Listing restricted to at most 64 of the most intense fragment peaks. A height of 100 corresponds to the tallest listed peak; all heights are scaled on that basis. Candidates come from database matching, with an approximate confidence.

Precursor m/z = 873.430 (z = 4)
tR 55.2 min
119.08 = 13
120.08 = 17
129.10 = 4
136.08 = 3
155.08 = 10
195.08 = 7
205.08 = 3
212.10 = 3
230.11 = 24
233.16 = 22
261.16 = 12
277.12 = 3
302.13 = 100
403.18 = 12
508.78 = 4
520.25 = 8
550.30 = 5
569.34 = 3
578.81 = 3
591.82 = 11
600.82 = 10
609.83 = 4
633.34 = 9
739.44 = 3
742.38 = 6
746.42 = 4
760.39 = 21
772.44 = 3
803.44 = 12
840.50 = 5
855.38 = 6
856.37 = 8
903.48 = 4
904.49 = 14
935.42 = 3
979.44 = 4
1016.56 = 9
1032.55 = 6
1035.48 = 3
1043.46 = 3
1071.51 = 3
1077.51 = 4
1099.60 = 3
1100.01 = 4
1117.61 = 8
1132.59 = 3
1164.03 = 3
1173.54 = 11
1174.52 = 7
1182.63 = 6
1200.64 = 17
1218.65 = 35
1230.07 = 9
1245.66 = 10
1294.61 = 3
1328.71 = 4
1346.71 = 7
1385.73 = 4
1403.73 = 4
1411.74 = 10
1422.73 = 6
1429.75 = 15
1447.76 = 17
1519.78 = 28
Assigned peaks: 520.25 is y4, 633.34 is y5, 746.42 is y6, 803.44 is y7, 904.49 is y8, 1032.55 is y9, 1077.51 is y27 3+, 261.16 is b2, 1173.54 is b19 2+, 1230.07 is b20 2+, 569.34 is y5-CH4SO, 739.44 is y7-CH4SO, 840.50 is y8-CH4SO, 1100.01 is b18-H2O 2+, 233.16 is a2, 120.08 is imm F, 136.08 is imm Y
Top candidate: LFESLSSEEQKLWHSHDYEIQTGLLM(+15.99)TPR (prob. 0.90)
Modified residues: oxidation on M26; Formula: C155H236N40O50S; Theoretical neutral mass: 3489.6875 Da; Measured neutral mass: 3489.691 Da; Stretches of unproven order: L1-F2, E3-E19, M26-R29

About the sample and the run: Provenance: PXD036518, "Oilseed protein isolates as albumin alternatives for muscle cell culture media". Sample conditions: organism: Brassica napus; material: rapeseed protein isolate; extract: alkaline extraction, acid precipitation, soluble at pH 7.2, ultrafiltration 3 kDa. Peptides were generated by digestion with trypsin. MS instrument: Orbitrap Exploris 480 | fragmentation: HCD.